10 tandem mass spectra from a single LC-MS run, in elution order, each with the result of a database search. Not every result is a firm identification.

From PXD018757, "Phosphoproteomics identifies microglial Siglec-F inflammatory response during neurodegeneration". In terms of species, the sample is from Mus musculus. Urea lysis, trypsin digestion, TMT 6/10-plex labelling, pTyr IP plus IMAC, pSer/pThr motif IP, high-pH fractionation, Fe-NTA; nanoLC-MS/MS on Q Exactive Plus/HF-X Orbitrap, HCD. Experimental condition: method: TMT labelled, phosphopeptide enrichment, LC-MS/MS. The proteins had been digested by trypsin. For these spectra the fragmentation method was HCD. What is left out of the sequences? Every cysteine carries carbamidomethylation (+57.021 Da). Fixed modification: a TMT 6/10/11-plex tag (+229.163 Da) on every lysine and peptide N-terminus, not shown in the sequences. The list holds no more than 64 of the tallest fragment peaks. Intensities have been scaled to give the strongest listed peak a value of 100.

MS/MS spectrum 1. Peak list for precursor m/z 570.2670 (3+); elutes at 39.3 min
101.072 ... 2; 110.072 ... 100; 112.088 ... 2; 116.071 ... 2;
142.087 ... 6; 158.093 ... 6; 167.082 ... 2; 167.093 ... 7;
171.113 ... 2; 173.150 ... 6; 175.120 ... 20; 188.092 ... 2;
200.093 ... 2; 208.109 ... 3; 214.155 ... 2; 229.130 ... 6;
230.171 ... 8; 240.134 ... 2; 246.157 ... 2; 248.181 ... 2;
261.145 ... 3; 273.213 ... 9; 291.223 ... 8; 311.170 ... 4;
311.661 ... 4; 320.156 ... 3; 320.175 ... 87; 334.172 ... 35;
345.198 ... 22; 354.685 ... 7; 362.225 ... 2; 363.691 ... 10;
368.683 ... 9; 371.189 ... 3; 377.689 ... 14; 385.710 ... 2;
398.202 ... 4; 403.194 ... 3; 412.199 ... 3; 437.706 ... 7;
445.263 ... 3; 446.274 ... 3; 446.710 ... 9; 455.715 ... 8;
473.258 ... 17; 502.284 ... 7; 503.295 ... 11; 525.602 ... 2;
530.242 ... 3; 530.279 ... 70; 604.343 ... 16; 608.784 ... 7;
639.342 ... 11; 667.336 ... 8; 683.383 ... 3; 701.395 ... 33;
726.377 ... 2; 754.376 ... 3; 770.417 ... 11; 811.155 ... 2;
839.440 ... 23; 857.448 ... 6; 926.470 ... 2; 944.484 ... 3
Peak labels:
immonium Q	101.072
immonium H	110.072
immonium R-17	112.088
y1-17	158.093
y1	175.120
y2-17	229.130
cleaved tag	230.171
y2	246.157
b4^2	334.172
b1	345.198
b5-18^2	368.683
b5^2	377.689
y8-98^2	385.710
b6-18^2	412.199
a2	445.263
y4	446.274
b7-98^2	455.715
b2	473.258
a3	502.284
y5	503.295
b3	530.279
y6	604.343
a4	639.342
b4	667.336
y7-18	683.383
y7	701.395
a5	726.377
b5	754.376
y8-98	770.417
y9-98	857.448
y10-98	944.484
Likeliest peptide: DQGHSSS[Phospho]PTGSLAR (fairly high); alternatively DQGHSS[Phospho]SPTGSLAR (very low)
Positional isomers that this scan does not fully resolve.
Explained intensity: 65% | Cleavages seen: 11 of 13 | Precursor neutral mass: 1707.779 Da | Order not fixed by the main ion series: S6-S7, S11-L12

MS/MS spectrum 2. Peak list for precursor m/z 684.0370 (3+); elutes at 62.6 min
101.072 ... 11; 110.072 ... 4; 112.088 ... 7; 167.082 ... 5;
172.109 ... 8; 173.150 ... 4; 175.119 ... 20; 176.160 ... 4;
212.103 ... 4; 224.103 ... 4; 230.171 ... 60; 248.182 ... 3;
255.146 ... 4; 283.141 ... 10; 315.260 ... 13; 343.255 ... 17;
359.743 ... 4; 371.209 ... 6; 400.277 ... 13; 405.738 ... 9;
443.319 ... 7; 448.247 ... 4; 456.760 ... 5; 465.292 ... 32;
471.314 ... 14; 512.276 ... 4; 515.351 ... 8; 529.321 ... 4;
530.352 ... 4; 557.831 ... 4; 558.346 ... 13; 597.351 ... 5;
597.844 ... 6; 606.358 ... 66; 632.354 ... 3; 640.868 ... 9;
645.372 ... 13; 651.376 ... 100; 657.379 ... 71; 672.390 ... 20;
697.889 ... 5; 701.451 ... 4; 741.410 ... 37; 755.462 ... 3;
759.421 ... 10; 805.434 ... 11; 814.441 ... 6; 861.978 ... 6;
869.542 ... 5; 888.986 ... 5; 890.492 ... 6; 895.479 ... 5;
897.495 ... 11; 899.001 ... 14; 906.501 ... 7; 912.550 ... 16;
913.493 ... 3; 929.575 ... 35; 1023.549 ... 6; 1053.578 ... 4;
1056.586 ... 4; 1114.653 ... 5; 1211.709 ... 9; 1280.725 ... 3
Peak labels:
immonium Q	101.072
immonium R-17	112.088
y1	175.119
int(PN)	212.103
cleaved tag	230.171
int(PGQ)	283.141
a1	315.260
b1	343.255
y4^2	359.743
b2	400.277
a3	443.319
y6^2	465.292
b3	471.314
y2-17	515.351
y7^2	529.321
a4	530.352
y8^2	557.831
b4	558.346
y9-18^2	597.351
y9-17^2	597.844
y9^2	606.358
y10-98^2	640.868
p-98^3	651.376
b5	672.390
y11-98^2	697.889
y4-17	701.451
b6-98	741.410
int(PNSVK)	755.462
y14-98^2	805.434
b8-98	895.479
y6-17	912.550
y6	929.575
b9-98	1023.549
y8	1114.653
y9	1211.709
y10-98	1280.725
Likeliest peptide: LGASNS[Phospho]PGQPNSVKR (high)
Explained intensity: 72% | Cleavages seen: 11 of 14 | Precursor neutral mass: 2049.089 Da | Order not fixed by the main ion series: P10-N11, S12-K14

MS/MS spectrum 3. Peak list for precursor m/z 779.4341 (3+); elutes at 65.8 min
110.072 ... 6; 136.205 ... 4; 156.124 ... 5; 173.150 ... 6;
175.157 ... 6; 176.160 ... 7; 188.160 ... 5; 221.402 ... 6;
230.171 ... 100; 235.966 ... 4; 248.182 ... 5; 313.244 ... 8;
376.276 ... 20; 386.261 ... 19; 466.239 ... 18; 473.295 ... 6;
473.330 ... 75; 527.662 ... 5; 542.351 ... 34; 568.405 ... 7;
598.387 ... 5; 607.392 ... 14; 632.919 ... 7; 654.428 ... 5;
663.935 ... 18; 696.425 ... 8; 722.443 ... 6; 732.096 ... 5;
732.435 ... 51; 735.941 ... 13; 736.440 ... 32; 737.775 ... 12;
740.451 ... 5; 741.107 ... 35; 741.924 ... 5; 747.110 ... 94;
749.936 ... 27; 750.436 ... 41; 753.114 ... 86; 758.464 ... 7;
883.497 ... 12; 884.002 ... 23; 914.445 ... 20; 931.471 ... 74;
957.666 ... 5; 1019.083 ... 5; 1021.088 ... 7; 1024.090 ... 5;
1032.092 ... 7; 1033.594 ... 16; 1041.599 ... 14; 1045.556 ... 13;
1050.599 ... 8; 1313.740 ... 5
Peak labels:
cleaved tag	230.171
y1	376.276
b6^2	466.239
y2	473.330
y3-98	542.351
int(LPK)	568.405
y8-98^2	654.428
y5-98	740.451
b9^2	749.936
b9^2+i	750.436
b12-98^2	883.497
b12-98^2+i	884.002
b6-17	914.445
b6	931.471
Likeliest peptide: ERTEADLPKPTS[Phospho]PK (fairly high)
Explained intensity: 44% | Cleavages seen: 4 of 13 | Precursor neutral mass: 2335.280 Da | Order not fixed by the main ion series: E1-D6, L7-K9, P10-S12

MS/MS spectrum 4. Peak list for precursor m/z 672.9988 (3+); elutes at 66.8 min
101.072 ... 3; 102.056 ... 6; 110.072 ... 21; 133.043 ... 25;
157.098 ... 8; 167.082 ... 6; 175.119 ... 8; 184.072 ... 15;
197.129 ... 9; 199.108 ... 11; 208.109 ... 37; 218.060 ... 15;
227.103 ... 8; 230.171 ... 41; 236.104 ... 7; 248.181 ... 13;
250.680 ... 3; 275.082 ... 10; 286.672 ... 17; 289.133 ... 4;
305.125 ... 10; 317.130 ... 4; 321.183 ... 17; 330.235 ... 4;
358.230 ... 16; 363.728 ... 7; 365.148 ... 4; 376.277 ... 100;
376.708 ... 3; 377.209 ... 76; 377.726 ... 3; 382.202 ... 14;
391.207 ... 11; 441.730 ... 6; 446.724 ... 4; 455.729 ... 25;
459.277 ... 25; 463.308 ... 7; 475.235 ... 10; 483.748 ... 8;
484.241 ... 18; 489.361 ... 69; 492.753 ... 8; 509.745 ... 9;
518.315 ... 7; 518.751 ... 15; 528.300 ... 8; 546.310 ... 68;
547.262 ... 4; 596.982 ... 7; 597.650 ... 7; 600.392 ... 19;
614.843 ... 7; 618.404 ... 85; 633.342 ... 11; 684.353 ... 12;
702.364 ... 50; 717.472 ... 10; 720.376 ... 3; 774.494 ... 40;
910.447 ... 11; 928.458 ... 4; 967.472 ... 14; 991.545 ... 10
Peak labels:
immonium Q	101.072
immonium E	102.056
immonium C(cam)	133.043
int(GV)	157.098
int(PE-28)	199.108
int(GC)	218.060
int(PE)	227.103
cleaved tag	230.171
int(GCG)	275.082
int(CGV)	317.130
a1	330.235
b1	358.230
y1	376.277
b2	459.277
y2	489.361
a3	518.315
b3-18	528.300
b3	546.310
y3-18	600.392
y3	618.404
b4	633.342
b5-98	702.364
y4	717.472
y5	774.494
b7-98	928.458
y7	991.545
Likeliest peptide: QTSSS[Phospho]PEGCGVEIK (high)
Explained intensity: 59% | Cleavages seen: 10 of 13 | Precursor neutral mass: 2015.975 Da | Order not fixed by the main ion series: S5-E7, G8-C9

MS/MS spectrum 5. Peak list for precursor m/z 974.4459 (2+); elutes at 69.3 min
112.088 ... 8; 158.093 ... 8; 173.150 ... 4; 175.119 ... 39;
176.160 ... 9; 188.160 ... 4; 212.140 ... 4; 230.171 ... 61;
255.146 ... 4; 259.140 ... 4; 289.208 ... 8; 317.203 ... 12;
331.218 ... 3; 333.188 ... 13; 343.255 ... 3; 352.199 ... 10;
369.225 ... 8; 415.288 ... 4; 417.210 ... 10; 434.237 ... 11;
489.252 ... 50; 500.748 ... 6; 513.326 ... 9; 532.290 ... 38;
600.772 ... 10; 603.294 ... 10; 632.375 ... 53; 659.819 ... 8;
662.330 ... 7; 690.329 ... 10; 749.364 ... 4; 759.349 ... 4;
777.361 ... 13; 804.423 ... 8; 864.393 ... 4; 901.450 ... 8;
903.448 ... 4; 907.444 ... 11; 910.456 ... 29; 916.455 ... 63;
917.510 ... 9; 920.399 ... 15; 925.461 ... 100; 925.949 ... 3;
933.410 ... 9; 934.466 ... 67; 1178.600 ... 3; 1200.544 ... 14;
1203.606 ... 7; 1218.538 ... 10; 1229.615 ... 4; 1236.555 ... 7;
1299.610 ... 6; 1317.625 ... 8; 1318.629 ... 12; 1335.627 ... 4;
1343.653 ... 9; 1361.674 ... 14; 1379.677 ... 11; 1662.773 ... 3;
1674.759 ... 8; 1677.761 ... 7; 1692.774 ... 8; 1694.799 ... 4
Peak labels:
immonium R-17	112.088
y1-17	158.093
y1	175.119
cleaved tag	230.171
y2-17	259.140
a1	289.208
b1	317.203
y3	333.188
y4-17	417.210
y4	434.237
b3	489.252
b4	603.294
y6	632.375
a5	662.330
b5	690.329
a6	749.364
b6-18	759.349
b6	777.361
y8	804.423
b7	864.393
y9	917.510
p-98^2	925.461
b8-98	933.410
b11-98	1218.538
b12-98	1317.625
b12-98+i	1318.629
y14-98	1361.674
Likeliest peptide: SGDNSSSS[Phospho]LGDVVTGTR (fairly high)
Explained intensity: 54% | Cleavages seen: 12 of 16 | Precursor neutral mass: 1946.877 Da | Order not fixed by the main ion series: G2-D3, G10-D11, G15-T16

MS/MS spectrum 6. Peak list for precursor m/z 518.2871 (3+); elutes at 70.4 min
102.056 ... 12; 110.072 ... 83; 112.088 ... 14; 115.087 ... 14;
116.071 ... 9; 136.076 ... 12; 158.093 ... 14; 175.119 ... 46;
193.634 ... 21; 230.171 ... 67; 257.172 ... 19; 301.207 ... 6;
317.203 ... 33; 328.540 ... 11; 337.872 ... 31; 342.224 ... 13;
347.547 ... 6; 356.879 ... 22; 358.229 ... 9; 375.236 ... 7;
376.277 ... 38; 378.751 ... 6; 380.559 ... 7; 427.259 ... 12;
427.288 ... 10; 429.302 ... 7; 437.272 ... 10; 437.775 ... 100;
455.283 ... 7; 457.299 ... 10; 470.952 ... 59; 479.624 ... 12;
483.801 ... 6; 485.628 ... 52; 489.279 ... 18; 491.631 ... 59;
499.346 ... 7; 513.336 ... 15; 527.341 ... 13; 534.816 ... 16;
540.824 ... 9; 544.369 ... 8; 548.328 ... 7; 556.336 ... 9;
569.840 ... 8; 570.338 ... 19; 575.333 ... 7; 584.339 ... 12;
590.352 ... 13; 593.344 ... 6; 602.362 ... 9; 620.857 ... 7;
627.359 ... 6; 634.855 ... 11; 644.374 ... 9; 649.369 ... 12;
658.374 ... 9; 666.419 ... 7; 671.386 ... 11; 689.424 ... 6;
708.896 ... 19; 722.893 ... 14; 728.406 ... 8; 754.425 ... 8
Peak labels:
immonium R-17	112.088
y1-17	158.093
y1	175.119
cleaved tag	230.171
b1	317.203
b4^2	342.224
y3	375.236
b6-98^2	427.259
b7-98^2	483.801
p-98^3	485.628
y4	489.279
a3	499.346
b3	527.341
b8-98^2	540.824
y10-98^2	569.840
b9-98^2	584.339
y5	602.362
b4-17	666.419
y6-98	671.386
Likeliest peptide: SPLRTS[Phospho]INSLR (fairly high); alternatively SPLRT[Phospho]SINSLR (very low)
Positional isomers that this scan does not fully resolve.
Explained intensity: 31% | Cleavages seen: 7 of 10 | Precursor neutral mass: 1551.839 Da | Order not fixed by the main ion series: P2-L3, T5-S6, S9-L10

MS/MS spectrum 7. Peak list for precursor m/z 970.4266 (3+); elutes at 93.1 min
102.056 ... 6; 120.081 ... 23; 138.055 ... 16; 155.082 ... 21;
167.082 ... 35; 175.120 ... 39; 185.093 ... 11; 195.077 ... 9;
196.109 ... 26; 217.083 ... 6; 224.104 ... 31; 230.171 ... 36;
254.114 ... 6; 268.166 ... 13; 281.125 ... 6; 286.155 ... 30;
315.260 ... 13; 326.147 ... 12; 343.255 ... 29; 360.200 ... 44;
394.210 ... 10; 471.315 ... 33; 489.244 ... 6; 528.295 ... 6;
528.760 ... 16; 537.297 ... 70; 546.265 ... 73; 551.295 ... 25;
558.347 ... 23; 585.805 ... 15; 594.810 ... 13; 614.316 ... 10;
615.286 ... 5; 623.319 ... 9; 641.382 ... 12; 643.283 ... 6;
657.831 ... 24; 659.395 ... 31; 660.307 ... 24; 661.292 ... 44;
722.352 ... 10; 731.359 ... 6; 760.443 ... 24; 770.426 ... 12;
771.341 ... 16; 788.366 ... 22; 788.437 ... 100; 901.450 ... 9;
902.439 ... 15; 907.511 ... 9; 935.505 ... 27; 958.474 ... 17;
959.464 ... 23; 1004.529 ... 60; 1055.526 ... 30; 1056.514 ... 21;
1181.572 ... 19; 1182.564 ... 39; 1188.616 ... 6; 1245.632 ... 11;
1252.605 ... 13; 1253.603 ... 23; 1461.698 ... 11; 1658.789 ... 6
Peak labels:
immonium E	102.056
immonium F	120.081
int(PG)	155.082
int(PS-18)	167.082
y1	175.120
int(PS)	185.093
int(SE)	217.083
cleaved tag	230.171
int(PGL)	268.166
y2-17	286.155
a1	315.260
b1	343.255
y3	360.200
b2	471.315
y4	489.244
y5	546.265
b3	558.347
b4-18	641.382
y6-17	643.283
b4	659.395
y6	660.307
a5	760.443
b5-18	770.426
y7-17	771.341
y7	788.366
b5	788.437
y8	901.450
a6	907.511
b6	935.505
y9	958.474
b7-98	1004.529
y10	1055.526
y12-98	1181.572
b9-98	1188.616
b10-98	1245.632
y13-98	1252.605
b12-98	1461.698
Likeliest peptide: LQSTEFS[Phospho]PSGSEAGS[Phospho]PGLQNGEGQR (high)
Explained intensity: 64% | Cleavages seen: 15 of 24 | Precursor neutral mass: 2908.258 Da | Order not fixed by the main ion series: S7-S15, G23-Q24

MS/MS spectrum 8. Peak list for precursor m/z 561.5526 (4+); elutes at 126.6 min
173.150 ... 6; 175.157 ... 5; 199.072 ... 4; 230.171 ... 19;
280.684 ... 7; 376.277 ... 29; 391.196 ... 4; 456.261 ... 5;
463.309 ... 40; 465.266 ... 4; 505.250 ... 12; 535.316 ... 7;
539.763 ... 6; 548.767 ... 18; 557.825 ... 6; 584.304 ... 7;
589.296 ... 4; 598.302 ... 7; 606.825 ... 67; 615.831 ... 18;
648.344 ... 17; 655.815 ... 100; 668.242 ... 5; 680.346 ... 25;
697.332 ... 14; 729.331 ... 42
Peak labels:
cleaved tag	230.171
y3^2	280.684
y1	376.277
b4^2	391.196
b6-98^2	456.261
y2	463.309
b6^2	505.250
b7-18^2	539.763
b7^2	548.767
b8-18^2	589.296
b8^2	598.302
b9-98^2	606.825
b9^2	655.815
b10-98^2	680.346
b10^2	729.331
Likeliest peptide: S[Phospho]LDRLDSVDM[Oxidation]LLPSK (high)
Explained intensity: 81% | Cleavages seen: 9 of 14 | Precursor neutral mass: 2242.181 Da | Order not fixed by the main ion series: S1-R4, L5-D6

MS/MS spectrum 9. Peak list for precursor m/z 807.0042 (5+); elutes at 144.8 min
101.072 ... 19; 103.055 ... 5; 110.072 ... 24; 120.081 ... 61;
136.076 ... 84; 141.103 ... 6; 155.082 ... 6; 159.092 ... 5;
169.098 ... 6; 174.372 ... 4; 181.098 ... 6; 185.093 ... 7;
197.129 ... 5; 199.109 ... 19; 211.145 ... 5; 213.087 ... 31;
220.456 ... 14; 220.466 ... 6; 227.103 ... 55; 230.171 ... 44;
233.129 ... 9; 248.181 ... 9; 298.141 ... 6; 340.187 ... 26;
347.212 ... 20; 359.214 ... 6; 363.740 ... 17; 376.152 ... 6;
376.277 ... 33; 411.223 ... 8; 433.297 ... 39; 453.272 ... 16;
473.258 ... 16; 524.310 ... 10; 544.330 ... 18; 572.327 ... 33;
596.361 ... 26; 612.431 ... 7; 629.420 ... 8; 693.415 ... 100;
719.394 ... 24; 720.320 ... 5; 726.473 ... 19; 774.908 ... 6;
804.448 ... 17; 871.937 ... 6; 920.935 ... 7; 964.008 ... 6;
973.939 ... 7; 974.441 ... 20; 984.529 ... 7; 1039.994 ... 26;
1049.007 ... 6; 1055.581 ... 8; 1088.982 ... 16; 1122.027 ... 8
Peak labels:
immonium Q	101.072
immonium F	120.081
immonium Y	136.076
int(AP-28)	141.103
int(PG)	155.082
int(AP)	169.098
int(TP-18)	181.098
int(PD-28)	185.093
int(TP)	199.109
int(PD)	213.087
int(PE)	227.103
cleaved tag	230.171
int(APE)	298.141
int(PEI)	340.187
y4^2	347.212
b1	359.214
int(PDY)	376.152
y1	376.277
int(IAPE)	411.223
y2	433.297
int(PEII)	453.272
b2	473.258
int(PEIIA)	524.310
a3	544.330
b3	572.327
y3	596.361
y4	693.415
b4	719.394
b12-98^2	774.908
y5-17	804.448
b15-18^2	973.939
b15-17^2	974.441
y6	984.529
b17-98^2	1039.994
y7	1055.581
b17^2	1088.982
Likeliest peptide: ENVFPGS[Phospho]TTRTFCGTPDYIAPEIIAYQPYGK (low); alternatively ENVFPGST[Phospho]TRTFCGTPDYIAPEIIAYQPYGK (very low); alternatively ENVFPGSTT[Phospho]RTFCGTPDYIAPEIIAYQPYGK (very low); alternatively ENVFPGSTTRT[Phospho]FCGTPDYIAPEIIAYQPYGK (very low)
Positional isomers that this scan does not fully resolve.
Precursor neutral mass: 4029.985 Da

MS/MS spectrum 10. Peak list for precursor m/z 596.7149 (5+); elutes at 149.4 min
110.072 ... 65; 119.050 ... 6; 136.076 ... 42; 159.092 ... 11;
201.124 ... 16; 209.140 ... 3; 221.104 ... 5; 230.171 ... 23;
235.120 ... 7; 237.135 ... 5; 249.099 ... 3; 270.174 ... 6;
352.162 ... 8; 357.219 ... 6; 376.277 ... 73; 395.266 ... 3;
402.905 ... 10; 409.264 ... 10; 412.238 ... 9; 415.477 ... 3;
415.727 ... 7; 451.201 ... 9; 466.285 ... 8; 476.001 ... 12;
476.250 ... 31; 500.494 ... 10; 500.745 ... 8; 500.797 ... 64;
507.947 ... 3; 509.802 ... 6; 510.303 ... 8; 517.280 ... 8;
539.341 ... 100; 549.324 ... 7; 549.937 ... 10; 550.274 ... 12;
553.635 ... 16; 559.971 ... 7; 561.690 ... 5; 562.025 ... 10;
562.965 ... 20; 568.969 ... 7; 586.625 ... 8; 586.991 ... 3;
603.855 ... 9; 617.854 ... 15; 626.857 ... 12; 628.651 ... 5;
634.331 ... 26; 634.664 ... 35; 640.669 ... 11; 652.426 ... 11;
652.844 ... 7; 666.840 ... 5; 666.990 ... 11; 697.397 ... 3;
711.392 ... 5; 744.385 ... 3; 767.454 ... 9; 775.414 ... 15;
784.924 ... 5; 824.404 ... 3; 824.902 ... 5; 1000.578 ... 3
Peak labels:
immonium H	110.072
immonium Y	136.076
immonium W	159.092
int(HV-28)	209.140
cleaved tag	230.171
int(PH)	235.120
int(HV)	237.135
y2^2	270.174
int(HVD)	352.162
y1	376.277
b3^2	409.264
b4^2	466.285
b5-98^2	500.797
y2	539.341
b6-98^2	549.324
b9^3	549.937
b9^3+i	550.274
b7-98^2	617.854
b11^3	628.651
y3	652.426
b7^2	666.840
b12^3	666.990
y4	767.454
b9-98^2	775.414
b9^2	824.404
b9^2+i	824.902
b5-98	1000.578
Likeliest peptide: TKENS[Phospho]PHWEHVDLTDIYK (high)
Explained intensity: 60% | Cleavages seen: 10 of 17 | Precursor neutral mass: 2978.538 Da | Order not fixed by the main ion series: T1-E3, S5-H7, W8-E9, H10-V11, L13-T14